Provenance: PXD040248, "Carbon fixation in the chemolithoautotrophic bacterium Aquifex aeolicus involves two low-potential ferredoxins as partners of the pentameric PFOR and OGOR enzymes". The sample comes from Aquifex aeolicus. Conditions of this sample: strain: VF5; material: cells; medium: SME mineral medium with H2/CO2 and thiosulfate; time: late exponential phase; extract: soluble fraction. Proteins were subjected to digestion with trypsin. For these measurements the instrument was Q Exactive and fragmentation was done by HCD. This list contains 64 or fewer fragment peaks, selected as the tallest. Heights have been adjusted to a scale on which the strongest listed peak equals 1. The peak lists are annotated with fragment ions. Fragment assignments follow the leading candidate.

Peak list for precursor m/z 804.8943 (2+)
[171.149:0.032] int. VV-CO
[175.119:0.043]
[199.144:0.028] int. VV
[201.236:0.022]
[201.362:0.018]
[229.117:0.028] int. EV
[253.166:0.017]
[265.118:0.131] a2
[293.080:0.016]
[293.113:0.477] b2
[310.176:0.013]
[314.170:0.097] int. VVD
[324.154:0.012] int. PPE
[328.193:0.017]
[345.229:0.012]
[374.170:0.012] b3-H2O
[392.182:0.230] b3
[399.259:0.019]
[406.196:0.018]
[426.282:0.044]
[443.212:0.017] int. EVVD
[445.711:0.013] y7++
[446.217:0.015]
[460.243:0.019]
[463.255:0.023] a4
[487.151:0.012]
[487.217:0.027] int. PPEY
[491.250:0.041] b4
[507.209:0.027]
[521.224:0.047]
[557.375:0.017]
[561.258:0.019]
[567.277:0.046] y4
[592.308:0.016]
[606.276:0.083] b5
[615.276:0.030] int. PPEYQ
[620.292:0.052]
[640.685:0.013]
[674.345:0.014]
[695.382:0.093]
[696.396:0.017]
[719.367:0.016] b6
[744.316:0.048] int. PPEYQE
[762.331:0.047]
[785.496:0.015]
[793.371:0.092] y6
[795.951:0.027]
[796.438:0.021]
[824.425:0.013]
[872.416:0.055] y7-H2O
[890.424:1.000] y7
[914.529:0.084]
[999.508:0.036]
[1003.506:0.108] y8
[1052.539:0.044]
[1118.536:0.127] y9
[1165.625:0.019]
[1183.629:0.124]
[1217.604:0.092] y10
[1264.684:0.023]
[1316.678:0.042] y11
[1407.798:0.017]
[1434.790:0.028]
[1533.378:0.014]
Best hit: YEVVDIPPEYQEK
P(correct): 99%
Elemental formula: C74H109N15O25 | Theoretical neutral mass: 1607.7719 Da | Error: +1.3 ppm | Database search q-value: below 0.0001 | Protein match: Elongation factor G (fusA, O66428) | Taxon: Aquifex aeolicus